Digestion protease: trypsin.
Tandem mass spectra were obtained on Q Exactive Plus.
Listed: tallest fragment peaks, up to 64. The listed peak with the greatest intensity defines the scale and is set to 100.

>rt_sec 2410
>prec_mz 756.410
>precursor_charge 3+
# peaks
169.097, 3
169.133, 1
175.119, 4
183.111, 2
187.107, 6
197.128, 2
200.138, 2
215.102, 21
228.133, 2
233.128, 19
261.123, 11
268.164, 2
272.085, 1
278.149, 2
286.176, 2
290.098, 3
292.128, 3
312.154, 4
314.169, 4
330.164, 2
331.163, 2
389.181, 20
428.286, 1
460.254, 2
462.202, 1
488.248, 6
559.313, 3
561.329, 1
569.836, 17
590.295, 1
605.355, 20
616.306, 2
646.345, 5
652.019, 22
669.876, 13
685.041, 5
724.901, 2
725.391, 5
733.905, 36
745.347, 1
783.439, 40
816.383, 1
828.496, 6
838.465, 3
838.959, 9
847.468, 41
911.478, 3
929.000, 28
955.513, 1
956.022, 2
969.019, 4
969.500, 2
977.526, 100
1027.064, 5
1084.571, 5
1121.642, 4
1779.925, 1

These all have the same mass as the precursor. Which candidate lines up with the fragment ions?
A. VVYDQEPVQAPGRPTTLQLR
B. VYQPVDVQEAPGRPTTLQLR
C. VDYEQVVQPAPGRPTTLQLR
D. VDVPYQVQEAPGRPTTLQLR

D fits best.

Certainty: 99%
Peak annotations:
175.119  y1+
828.496  y7+
569.836  y10++
605.355  y11++
669.876  y12++
733.905  y13++
783.439  y14++
847.468  y15++
929.000  y16++
977.526  y17++
652.019  y17+++
1027.064  y18++
685.041  y18+++
1084.571  y19++
215.102  b2+
314.169  b3+
1121.642  y10-NH3+
561.329  y10-NH3++
724.901  y13-H2O++
725.391  y13-NH3++
838.465  y15-H2O++
838.959  y15-NH3++
969.019  y17-NH3++
187.107  a2+
286.176  a3+
169.097  internal AP
169.133  internal VP-CO
197.128  internal VP
200.138  internal QV-CO
228.133  internal QV
233.128  internal PY-CO
261.123  internal PY
292.128  internal YQ
312.154  internal DVP
389.181  internal PYQ
488.248  internal VPYQ
616.306  internal PYQVQ
745.347  internal PYQVQE